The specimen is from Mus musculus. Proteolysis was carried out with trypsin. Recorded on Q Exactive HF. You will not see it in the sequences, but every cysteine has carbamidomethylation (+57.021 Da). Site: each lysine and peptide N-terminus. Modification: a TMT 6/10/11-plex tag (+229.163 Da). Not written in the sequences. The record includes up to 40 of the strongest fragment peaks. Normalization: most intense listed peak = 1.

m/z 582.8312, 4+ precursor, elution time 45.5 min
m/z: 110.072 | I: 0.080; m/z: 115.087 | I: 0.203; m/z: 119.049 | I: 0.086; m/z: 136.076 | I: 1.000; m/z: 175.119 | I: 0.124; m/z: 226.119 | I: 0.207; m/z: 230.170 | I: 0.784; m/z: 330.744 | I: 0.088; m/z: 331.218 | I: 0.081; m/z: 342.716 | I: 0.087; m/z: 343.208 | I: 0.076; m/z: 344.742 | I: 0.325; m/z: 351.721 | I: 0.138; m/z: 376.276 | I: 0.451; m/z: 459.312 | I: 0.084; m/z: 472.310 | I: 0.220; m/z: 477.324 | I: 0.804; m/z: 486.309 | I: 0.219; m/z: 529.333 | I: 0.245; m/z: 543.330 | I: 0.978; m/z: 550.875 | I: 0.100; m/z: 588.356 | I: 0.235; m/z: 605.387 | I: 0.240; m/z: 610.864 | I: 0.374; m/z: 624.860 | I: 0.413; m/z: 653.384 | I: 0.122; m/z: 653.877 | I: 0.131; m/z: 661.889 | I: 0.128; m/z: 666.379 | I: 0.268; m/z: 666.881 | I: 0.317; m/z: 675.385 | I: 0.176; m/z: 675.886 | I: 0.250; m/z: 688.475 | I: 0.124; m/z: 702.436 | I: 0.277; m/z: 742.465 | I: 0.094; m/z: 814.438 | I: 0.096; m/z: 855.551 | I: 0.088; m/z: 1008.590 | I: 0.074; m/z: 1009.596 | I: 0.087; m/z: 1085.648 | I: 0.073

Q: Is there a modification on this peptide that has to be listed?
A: No modification to report.

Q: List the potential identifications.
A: {"TKPWNYTYNPQTK": "99%"}

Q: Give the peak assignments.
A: {"y1": 376.276, "y2": 477.324, "y3": 605.387, "y4": 702.436, "y4^2+": 351.721, "b1": 331.218, "b2": 688.475, "b2^2+": 344.742, "b4^2+": 486.309, "b5": 1085.648, "b5^2+": 543.330, "b6^2+": 624.860, "b7^2+": 675.385, "y2-18": 459.312, "y3-17": 588.356, "y4-18^2+": 342.716, "y4-17^2+": 343.208, "b7-18^2+": 666.379, "internal PQ": 226.119, "imm Y": 136.076, "cleaved tag": 230.170, "b7-18^2+ iso1": 666.881, "b7^2+ iso1": 675.886}

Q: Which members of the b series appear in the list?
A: b1, b2, b4, b5, b6 and b7.

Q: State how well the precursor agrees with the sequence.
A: The expected m/z is 582.8293, making the error +3.2 ppm.